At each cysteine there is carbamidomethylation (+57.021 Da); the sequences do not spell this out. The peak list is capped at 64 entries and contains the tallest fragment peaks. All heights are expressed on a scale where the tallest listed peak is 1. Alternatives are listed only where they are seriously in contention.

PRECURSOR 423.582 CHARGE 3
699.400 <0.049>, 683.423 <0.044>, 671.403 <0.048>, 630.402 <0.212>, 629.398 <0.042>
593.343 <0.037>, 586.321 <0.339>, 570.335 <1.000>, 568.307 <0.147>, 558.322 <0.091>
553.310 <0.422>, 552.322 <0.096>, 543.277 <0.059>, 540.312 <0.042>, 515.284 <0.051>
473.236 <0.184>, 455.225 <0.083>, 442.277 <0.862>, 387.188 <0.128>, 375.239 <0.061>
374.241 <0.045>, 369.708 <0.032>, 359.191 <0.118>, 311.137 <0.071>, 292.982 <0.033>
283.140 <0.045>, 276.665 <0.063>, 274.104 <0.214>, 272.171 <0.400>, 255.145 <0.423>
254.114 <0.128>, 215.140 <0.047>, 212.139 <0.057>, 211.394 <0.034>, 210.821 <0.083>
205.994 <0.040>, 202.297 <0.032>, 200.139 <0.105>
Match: AKTGDIIQGLPR
Confidence in the match: 99%
Modifications: none | Molecular formula: C55H97N17O17 | Calculated mass: 1267.7248 Da | Explained intensity: 75% | Cleavages seen: 6 of 11
Peak assignments: b2 (200.139) | y2-NH3 (255.145) | y2 (272.171) | int(TGD) (274.104) | int(TGDI) (387.188) | y4 (442.277) | b5-H2O (455.225) | b5 (473.236) | y5-NH3 (553.310) | a6 (558.322) | b6-H2O (568.307) | y5 (570.335) | b6 (586.321) | y6 (683.423) | b7 (699.400)

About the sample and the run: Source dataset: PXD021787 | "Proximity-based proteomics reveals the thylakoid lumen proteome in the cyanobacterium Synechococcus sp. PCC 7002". Organisms in this study: Synechococcus sp. and Picosynechococcus sp. PCC 7002. Conditions of this sample: strain: PCC 7002; material: cells; medium: A+ medium, 37 °C, continuous light; treatment: biotin-phenol 2.5 mM 30 min then H2O2 10 mM 1 min (APEX2 labelling); extract: streptavidin enrichment of biotinylated proteins, on-bead trypsin digest. The peptides come from proteins digested with trypsin. The mass spectrometer was Q Exactive HF-X. These are deconvoluted peaks, so an ion of higher charge, the precursor included, can appear at its 1+ m/z.